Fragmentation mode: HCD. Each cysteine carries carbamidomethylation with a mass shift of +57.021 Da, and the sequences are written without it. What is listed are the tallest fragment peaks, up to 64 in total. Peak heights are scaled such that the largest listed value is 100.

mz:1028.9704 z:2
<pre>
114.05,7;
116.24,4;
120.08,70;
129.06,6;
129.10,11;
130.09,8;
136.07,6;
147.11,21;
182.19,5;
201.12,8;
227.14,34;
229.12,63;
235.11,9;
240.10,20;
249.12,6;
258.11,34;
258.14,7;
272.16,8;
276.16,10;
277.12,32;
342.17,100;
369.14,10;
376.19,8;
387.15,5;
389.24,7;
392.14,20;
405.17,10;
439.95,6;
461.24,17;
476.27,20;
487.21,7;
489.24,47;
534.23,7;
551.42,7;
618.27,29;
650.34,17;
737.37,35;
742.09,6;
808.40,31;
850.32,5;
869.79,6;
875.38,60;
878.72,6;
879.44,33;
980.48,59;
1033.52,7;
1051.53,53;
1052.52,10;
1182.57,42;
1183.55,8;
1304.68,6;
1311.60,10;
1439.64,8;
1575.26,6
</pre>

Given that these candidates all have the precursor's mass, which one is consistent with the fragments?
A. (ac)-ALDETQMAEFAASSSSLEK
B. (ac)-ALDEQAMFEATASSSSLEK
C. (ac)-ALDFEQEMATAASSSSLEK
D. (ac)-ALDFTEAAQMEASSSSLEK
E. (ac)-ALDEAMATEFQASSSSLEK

Candidate C, (ac)-ALDFEQEMATAASSSSLEK.

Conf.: secure
Peaks accounted for: 114.05 b1 | 120.08 imm(F) | 129.10 y1-H2O | 130.09 y1-NH3 | 147.11 y1 | 201.12 internal SL | 227.14 b2 | 229.12 internal LD | 240.10 internal EQ-H2O | 249.12 internal FE-CO | 258.11 internal EQ | 258.14 y2-H2O | 276.16 y2 | 277.12 internal FE | 342.17 b3 | 369.14 internal EQE-H2O | 376.19 internal LDF | 387.15 internal EQE | 389.24 y3 | 392.14 internal DFE | 405.17 internal FEQ | 461.24 a4 | 476.27 y4 | 489.24 b4 | 618.27 b5 | 650.34 y6 | 737.37 y7 | 808.40 y8 | 875.38 b7 | 879.44 y9 | 980.48 y10 | 1033.52 y11-H2O | 1051.53 y11 | 1182.57 y12 | 1311.60 y13 | 1439.64 y14